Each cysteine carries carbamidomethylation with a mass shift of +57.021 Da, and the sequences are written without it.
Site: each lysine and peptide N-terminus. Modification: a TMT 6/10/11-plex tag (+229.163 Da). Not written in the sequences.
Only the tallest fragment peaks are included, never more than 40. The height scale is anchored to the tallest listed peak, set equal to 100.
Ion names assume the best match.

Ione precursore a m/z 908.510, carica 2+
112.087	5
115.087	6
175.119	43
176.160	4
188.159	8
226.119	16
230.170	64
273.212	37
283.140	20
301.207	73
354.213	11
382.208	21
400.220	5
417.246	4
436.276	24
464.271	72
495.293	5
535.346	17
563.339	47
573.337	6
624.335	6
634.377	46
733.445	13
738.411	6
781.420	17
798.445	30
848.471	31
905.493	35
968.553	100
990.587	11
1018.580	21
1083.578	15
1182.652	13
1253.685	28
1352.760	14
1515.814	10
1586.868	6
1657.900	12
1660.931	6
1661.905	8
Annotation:
- y1, 175.119
- y3, 417.246
- y5, 573.337
- y7, 798.445
- y9, 968.553
- y10, 1083.578
- y11, 1182.652
- y12, 1253.685
- y13, 1352.760
- y14, 1515.814
- b1, 301.207
- b2, 464.271
- b3, 563.339
- b4, 634.377
- b5, 733.445
- b6, 848.471
- b7, 905.493
- b8, 1018.580
- y3-NH3, 400.220
- y7-NH3, 781.420
- a1, 273.212
- a2, 436.276
- a3, 535.346
- a8, 990.587
- int PQ, 226.119
- int PQG, 283.140
- int PQGV, 382.208
- int PQGVL, 495.293
- int PQGVLE, 624.335
- imm. R-NH3, 112.087
- whole tag, 230.170
Best match: AYVAVDGIPQGVLER
Confidence: 0.99
Modified residues: only the fixed ones | Formula: C79[13C]4H135N20[15N]O24 | Monoisotopic mass: 1815.0093 Da | Cleavages seen: 11 of 14 | Observed mass: 1815.005 Da | Order taken from the database: P9-Q10, G11-V12, L13-E14

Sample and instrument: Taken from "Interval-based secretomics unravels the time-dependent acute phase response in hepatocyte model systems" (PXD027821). The sample originates from Homo sapiens. Recorded for this sample: material: secretome (cell culture supernatant). The sample was digested using trypsin. Run on Q Exactive.